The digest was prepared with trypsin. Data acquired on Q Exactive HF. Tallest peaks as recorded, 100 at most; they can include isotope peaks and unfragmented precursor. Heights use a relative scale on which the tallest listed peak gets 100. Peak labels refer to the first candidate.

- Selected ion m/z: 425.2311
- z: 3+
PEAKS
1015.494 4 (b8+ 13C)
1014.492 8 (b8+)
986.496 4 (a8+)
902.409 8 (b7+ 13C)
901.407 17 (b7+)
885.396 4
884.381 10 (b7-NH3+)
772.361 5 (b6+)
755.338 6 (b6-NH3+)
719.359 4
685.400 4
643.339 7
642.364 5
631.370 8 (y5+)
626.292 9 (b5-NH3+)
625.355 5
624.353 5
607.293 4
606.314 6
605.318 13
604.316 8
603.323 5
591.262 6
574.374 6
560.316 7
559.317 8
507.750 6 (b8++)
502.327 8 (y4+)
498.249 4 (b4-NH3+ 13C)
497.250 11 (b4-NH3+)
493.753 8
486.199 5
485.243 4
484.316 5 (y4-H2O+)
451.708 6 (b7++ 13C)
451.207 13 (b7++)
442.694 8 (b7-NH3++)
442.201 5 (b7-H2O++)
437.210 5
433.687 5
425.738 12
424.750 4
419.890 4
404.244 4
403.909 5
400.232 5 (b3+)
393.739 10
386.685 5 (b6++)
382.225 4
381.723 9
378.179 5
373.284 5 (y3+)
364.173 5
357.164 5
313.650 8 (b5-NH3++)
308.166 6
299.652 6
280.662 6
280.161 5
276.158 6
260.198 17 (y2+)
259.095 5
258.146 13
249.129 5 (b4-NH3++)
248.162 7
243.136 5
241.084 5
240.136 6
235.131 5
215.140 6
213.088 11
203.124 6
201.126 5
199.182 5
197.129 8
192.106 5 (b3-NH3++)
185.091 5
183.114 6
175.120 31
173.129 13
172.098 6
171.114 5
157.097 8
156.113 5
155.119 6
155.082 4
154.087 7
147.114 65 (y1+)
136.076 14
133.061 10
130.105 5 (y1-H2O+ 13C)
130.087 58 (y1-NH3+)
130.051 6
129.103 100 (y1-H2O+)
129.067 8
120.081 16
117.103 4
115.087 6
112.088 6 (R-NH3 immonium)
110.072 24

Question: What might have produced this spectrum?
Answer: KRDNEEELLK [99%]

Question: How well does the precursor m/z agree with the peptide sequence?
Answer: The error is +3.2 ppm relative to the theoretical m/z of 425.2297.

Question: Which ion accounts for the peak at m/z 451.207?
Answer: The m/z 451.207 peak is b7++, meaning the first 7 residues (KRDNEEE), charge 2+.